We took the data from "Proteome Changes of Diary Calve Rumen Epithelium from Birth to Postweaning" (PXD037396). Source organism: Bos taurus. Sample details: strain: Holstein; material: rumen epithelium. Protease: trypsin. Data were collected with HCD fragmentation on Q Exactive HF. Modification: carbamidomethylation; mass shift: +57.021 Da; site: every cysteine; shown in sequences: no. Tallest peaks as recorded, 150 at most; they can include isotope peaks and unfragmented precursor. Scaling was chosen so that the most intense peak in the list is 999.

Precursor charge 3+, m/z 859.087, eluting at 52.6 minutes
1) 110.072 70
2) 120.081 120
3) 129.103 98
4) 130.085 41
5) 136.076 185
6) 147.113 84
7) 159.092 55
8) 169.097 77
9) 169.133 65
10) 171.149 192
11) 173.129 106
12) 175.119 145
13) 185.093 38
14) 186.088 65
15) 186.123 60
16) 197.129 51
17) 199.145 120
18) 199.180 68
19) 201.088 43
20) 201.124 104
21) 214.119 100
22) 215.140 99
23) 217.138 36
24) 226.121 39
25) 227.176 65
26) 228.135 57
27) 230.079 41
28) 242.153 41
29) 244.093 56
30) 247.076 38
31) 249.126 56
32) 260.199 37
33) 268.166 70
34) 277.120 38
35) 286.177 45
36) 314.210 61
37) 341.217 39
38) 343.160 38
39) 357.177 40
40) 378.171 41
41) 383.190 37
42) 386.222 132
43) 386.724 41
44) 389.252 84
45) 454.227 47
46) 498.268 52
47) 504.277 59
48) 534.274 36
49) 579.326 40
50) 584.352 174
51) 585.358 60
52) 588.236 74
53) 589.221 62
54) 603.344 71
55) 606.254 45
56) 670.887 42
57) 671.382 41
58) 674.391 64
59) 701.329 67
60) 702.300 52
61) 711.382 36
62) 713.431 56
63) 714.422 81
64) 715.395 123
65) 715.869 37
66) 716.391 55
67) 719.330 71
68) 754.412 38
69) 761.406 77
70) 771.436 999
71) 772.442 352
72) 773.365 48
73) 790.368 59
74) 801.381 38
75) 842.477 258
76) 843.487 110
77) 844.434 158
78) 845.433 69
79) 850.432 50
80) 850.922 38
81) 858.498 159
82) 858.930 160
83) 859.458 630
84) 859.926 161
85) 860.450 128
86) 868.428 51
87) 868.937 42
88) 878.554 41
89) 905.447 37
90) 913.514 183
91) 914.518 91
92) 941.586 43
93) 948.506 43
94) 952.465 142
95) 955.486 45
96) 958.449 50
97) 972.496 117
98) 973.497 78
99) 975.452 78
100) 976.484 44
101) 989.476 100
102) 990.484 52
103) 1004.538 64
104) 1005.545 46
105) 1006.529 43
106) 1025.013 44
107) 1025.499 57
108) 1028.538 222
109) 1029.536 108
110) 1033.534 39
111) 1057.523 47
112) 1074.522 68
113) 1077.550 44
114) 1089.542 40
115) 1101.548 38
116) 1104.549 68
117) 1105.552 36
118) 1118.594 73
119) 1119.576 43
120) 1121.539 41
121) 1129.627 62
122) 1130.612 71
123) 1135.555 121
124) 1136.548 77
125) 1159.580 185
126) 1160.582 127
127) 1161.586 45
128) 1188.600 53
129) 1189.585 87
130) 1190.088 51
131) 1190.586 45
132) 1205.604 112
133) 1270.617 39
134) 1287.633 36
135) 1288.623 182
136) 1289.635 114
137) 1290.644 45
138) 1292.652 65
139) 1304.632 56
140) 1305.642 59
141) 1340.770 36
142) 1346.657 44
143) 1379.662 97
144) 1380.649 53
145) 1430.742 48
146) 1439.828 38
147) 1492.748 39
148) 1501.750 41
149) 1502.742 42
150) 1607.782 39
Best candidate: EFSNQLAGQVNVEMDAAPAVDLTR
Probability correct: 99%
Close rivals: none
Modifications: none
Elemental formula: C109H175N31O39S
Calculated mass: 2574.2384 Da
Protein match: KRT15 protein (KRT15, Q17QL7)
Protein positions: 248-271
Taxon: Bos taurus
Neutral mass: 2574.239 Da
Order not fixed by the main ion series: E1-F2, S3-Q5, G8-Q9, N11-V12, L22-T23
Peak labels: y7 at 771.436, y7 isotope at 772.442, y8 at 842.477, y10 at 1028.538, y11 at 1159.580, y9 at 913.514, y12 at 1288.623, y1 at 175.119, y7++ at 386.222, y11 isotope at 1160.582, immonium F at 120.081, y12 isotope at 1289.635, y8 isotope at 843.487, y10 isotope at 1029.536, y9 isotope at 914.518, y3 at 389.252, b9 at 975.452, b5-H2O at 588.236, y5 at 603.344, b6 at 719.330, internal PAV at 268.166, b10 at 1074.522, b6-H2O at 701.329, y6 at 674.391, b5-NH3 at 589.221, y3-H2O++ at 186.123, y4 at 504.277, b7 at 790.368, a2 at 249.126, b6-NH3 at 702.300, y11 2nd isotope at 1161.586, b5 at 606.254, y12 2nd isotope at 1290.644, y14 isotope at 1502.742, y7++ isotope at 386.724, internal LAG at 242.153, y14 at 1501.750, b12-NH3 at 1270.617, internal NVE at 343.160, y7-NH3 at 754.412, b2 at 277.120, internal PAVD at 383.190, b12 at 1287.633